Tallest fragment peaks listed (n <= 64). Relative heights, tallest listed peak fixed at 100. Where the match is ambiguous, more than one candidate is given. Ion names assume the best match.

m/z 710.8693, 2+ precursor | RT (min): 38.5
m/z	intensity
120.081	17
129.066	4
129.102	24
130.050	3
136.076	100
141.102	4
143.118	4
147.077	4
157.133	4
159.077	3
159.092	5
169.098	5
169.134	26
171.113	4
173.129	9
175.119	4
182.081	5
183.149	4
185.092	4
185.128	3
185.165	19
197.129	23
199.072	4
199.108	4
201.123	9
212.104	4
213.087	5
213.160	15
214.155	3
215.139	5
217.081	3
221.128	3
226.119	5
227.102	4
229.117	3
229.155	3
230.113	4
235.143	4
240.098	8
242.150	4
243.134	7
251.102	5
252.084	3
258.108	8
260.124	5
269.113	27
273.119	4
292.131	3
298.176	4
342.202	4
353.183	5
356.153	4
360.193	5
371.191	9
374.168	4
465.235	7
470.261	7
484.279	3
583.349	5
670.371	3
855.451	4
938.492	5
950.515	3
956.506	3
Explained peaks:
269.11,y_2 +YS
465.24,y_4 +PV
213.16,b_2 +VL
342.20,b_3 +E
470.26,b_4 +Q
583.35,b_5 +L
670.37,b_6 +S
855.45,b_8 +GQ
956.51,b_9 +T
251.10,y_2-H2O
938.49,b_9-H2O
185.17,a_2
169.13,internal PV-CO
171.11,internal TP-CO
173.13,internal LS-CO
197.13,internal PV
199.11,internal TP
201.12,internal LS
212.10,internal QT-H2O
214.16,internal QL-CO
215.14,internal LE-CO
230.11,internal QT
240.10,internal EQ-H2O
242.15,internal QL
243.13,internal LE
258.11,internal EQ
273.12,internal SGQ
298.18,internal TPV
353.18,internal LEQ-H2O
360.19,internal PVY
371.19,internal LEQ
374.17,internal SGQT
484.28,internal LEQL
136.08,immonium Y
Proposed sequence: VLEQLSGQTPVYS (0.99)
PTMs: none; Elemental formula: C63H101N15O22; Theoretical neutral mass: 1419.7246 Da; Intensity explained: 71%; Backbone bonds with an ion: 8 of 12; Observed mass: 1419.724 Da; Order taken from the database: V1-L2, G7-Q8, P10-V11, Y12-S13

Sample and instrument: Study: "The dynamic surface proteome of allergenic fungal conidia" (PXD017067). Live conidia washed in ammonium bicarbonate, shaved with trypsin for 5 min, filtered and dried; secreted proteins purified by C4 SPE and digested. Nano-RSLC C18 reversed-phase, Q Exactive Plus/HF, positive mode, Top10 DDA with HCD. Recorded for this sample: organism: Alternaria alternata; material: resting conidia. Peptides were generated by digestion with trypsin.